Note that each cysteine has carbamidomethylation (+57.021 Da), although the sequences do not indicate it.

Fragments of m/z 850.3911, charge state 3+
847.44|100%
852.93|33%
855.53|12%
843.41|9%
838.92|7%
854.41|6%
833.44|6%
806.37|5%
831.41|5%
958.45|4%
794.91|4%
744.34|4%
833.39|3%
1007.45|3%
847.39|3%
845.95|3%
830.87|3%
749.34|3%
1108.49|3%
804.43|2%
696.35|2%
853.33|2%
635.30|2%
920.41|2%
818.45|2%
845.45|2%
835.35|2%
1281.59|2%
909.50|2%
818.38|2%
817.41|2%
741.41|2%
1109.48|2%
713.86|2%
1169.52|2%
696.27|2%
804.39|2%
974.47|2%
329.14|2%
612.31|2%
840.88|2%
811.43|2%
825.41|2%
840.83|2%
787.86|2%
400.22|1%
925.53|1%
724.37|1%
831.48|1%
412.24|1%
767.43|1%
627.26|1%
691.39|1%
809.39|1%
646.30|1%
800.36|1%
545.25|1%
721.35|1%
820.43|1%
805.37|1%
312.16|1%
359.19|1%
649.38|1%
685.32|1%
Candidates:
- QSTQEAVVDPDVTATSNGDASAETR [90%]
Mods: none; Molecular formula: C101H165N31O46; Monoisotopic mass: 2548.1525 Da; Error: -0.4 ppm; Intensity explained: 13%; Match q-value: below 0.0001; Residues the ladder does not order: Q1-V7, P10-A14, D19-R25
Assigned peaks: 749.34 -> y7 | 806.37 -> y8 | 920.41 -> y9 | 1007.45 -> y10 | 1108.49 -> y11 | 744.34 -> b7 | 843.41 -> b8 | 958.45 -> b9 | 787.86 -> y16-NH3^2 | 825.41 -> b8-H2O

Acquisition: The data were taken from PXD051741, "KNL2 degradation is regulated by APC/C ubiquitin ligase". Sampled organism(s): Arabidopsis thaliana. Experimental condition: extract: IgG bead affinity purification, in-gel tryptic digest. Digested with trypsin. Which instrument? maXis.